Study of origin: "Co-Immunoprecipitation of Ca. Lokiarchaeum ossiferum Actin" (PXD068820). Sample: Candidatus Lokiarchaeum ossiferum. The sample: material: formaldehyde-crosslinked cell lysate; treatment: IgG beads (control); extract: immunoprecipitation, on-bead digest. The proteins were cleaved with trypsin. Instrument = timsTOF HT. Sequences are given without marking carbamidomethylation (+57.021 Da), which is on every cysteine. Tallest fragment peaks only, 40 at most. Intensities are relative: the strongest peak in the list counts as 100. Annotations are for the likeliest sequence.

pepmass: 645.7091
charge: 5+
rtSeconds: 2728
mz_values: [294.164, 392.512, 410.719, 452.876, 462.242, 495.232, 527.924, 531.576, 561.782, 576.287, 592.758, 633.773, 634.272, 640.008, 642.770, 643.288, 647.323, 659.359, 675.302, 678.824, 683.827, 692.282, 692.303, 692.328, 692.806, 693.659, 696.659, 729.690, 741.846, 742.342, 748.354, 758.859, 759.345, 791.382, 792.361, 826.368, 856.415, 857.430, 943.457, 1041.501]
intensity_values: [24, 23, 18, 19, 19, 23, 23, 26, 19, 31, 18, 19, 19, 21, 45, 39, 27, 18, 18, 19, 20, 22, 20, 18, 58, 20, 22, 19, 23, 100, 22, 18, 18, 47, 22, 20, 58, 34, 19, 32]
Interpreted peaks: [(856.415, "y7"), (791.382, "b13^2"), (642.770, "b10^2"), (1041.501, "y9"), (647.323, "y12-18^2"), (294.164, "b2"), (741.846, "b12^2"), (527.924, "b13^3"), (748.354, "b6-17"), (692.303, "b11^2"), (634.272, "b10-17^2"), (561.782, "y10-18^2"), (633.773, "b10-18^2")]
What it could be: {"RHN(+0.98)MKPEECTVVVQGFGNVGQYTCLTAK": "70%"}
Neutral mass: 3223.509 Da